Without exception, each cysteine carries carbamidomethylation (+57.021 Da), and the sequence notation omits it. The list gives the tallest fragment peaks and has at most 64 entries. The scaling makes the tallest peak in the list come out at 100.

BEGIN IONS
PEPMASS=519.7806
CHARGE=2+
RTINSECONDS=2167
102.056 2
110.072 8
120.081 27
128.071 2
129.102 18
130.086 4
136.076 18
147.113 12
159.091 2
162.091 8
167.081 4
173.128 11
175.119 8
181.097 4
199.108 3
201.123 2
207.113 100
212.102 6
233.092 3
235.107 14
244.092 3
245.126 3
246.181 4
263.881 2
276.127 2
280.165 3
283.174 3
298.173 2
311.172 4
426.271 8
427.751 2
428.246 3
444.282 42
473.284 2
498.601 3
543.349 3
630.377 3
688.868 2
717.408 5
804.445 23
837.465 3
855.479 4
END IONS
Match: SFSSSVPTVK - confident
PTMs: none
Calculated monoisotopic mass: 1037.5393 Da
Precursor mass error: +7.0 ppm
Explained intensity: 73%
Backbone bonds with an ion: 7 of 9
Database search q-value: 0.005
Organism: Homo sapiens
Observed mass: 1037.547 Da
Labelled peaks:
147.113	y1
246.181	y2
444.282	y4
543.349	y5
630.377	y6
717.408	y7
804.445	y8
235.107	b2
129.102	y1-H2O
130.086	y1-NH3
426.271	y4-H2O
207.113	a2
173.128	int TV-CO
181.097	int PT-H2O
199.108	int PT
201.123	int TV
120.081	Imm-F

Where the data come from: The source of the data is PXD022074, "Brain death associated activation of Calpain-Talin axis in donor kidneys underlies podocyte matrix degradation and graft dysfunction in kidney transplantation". The sample is from Homo sapiens. The sample: run type: fraction series; material: kidney cortex biopsy, pooled; fraction: gel slice 13. Enzymatic digestion was performed using trypsin. MS instrument: Q Exactive HF.